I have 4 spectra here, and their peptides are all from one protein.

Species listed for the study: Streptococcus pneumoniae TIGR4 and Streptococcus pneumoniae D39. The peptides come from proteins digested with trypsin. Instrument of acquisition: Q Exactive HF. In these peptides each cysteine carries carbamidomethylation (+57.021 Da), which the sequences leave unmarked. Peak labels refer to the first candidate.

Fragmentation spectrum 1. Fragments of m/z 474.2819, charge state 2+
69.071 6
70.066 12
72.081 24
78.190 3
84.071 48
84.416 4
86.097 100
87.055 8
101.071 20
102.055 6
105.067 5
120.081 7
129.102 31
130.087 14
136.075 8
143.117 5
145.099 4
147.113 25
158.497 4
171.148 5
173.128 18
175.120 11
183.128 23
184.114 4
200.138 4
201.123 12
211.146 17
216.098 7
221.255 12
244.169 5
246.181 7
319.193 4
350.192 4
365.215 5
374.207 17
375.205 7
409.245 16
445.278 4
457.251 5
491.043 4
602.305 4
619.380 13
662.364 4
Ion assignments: immonium P = 70.066; immonium V = 72.081; immonium L/I = 86.097; immonium Q = 101.071; y(1)-H2O = 129.102; y(1)-NH3 = 130.087; immonium Y = 136.075; y(1) = 147.113; a(2) = 173.128; b(2) = 201.123; int. PI = 211.146; int. SQ = 216.098; y(2) = 246.181; int. PIY = 374.207; y(3) = 409.245; y(5) = 619.380
Match: ISQPIYVK, fairly confident, 95%

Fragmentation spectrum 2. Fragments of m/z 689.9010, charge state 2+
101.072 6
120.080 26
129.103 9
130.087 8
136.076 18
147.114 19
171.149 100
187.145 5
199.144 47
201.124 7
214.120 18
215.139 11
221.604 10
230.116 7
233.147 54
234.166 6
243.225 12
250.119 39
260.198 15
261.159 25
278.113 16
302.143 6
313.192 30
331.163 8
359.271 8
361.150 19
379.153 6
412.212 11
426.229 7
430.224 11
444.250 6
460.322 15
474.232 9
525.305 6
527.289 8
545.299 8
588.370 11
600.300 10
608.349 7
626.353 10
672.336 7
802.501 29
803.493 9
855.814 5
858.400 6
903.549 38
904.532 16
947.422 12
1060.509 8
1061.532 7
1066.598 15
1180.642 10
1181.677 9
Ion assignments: immonium Q = 101.072; y(1)-H2O = 129.103; y(1)-NH3 = 130.087; immonium Y = 136.076; y(1) = 147.114; a(2) = 171.149; int. TI-CO = 187.145; b(2) = 199.144; int. TV = 201.124; int. VN = 214.120; int. TI = 215.139; int. NY-CO = 250.119; y(2) = 260.198; int. NY = 278.113; b(3) = 313.192; int. TQT = 331.163; y(3) = 359.271; y(4) = 460.322; y(9)-NH3²⁺ = 525.305; y(5) = 588.370; y(7) = 802.501; y(8) = 903.549; y(9) = 1066.598; y(10) = 1180.642
Match: VVNYTITQTVIK, confident, 99%

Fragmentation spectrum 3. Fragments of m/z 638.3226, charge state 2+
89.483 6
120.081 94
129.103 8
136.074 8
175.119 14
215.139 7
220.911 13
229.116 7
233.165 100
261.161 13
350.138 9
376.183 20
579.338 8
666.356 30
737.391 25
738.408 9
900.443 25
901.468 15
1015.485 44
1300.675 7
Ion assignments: immonium F = 120.081; immonium Y = 136.074; y(1) = 175.119; int. ID = 229.116; a(2) = 233.165; b(2) = 261.161; b(3) = 376.183; y(6) = 666.356; y(7) = 737.391; y(8) = 900.443; y(9) = 1015.485
Match: FIDYASSFGLR, confident, 99%

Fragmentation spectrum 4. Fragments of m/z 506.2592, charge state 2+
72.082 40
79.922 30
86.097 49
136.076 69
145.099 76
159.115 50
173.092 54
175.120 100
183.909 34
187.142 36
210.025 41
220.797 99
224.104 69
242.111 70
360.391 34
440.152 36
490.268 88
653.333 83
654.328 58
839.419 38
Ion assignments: immonium V = 72.082; immonium Y = 136.076; a(2) = 145.099; b(2) = 173.092; y(1) = 175.120; b(3)-H2O = 242.111; y(4) = 490.268; y(5) = 653.333; y(7) = 839.419
Match: ATSVYVTDR, confident, 99%

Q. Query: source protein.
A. Ribonuclease R (rnr, A0A0H2ZNQ5, Streptococcus pneumoniae).

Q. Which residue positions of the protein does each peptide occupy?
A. ISQPIYVK (162-169), ATSVYVTDR (310-318), VVNYTITQTVIK (355-366), FIDYASSFGLR (487-497).

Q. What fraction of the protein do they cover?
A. Covered residues: 40/784 (5%).